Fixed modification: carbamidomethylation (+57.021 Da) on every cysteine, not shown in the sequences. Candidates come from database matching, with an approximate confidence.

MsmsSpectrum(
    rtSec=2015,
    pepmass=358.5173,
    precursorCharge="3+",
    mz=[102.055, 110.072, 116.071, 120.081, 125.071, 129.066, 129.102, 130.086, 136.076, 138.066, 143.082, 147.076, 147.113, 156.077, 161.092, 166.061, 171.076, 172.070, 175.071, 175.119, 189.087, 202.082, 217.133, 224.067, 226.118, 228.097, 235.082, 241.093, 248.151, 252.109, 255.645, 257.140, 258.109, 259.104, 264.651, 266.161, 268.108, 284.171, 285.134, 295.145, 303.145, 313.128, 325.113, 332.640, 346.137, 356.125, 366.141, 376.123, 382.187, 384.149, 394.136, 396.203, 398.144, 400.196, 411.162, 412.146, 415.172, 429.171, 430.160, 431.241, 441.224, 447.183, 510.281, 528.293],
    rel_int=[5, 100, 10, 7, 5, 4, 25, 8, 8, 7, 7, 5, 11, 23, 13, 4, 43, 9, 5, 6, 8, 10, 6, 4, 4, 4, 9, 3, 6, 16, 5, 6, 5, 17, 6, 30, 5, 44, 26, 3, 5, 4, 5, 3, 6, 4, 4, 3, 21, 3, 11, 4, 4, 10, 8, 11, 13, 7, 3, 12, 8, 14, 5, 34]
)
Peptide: TSSNGVPFHK - 0.99
Formula: C47H72N14O15
Calculated monoisotopic mass: 1072.5302 Da
Precursor mass error: -0.1 ppm
Bond coverage: 6 of 9
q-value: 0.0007
Peptide ends: one end was not made by the enzyme
Residues the ladder does not order: T1-S2, S3-G5
Fragment ions: 110.072 is immonium H, 120.081 is immonium F, 129.102 is y1-H2O, 130.086 is y1-NH3, 147.076 is int. SS-CO, 147.113 is y1, 161.092 is a2, 171.076 is b2-H2O, 172.070 is int. NG, 175.071 is int. SS, 189.087 is b2, 202.082 is int. SN, 241.093 is int. SNG-H2O, 257.140 is int. FH-CO, 258.109 is b3-H2O, 259.104 is int. SNG, 264.651 is y4 2+, 266.161 is y2-H2O, 284.171 is y2, 285.134 is int. FH, 346.137 is int. SSNG, 382.187 is int. PFH, 429.171 is b5-H2O, 430.160 is b5-NH3, 431.241 is y3, 447.183 is b5, 510.281 is y4-H2O, 528.293 is y4

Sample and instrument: The sample was sourced from Arabidopsis thaliana. Conditions of this sample: genotype: FER-GFP transgenic; treatment: FER-GFP pull-down. Protein cleavage by trypsin. Note that the data were acquired on Q Exactive Plus with HCD fragmentation.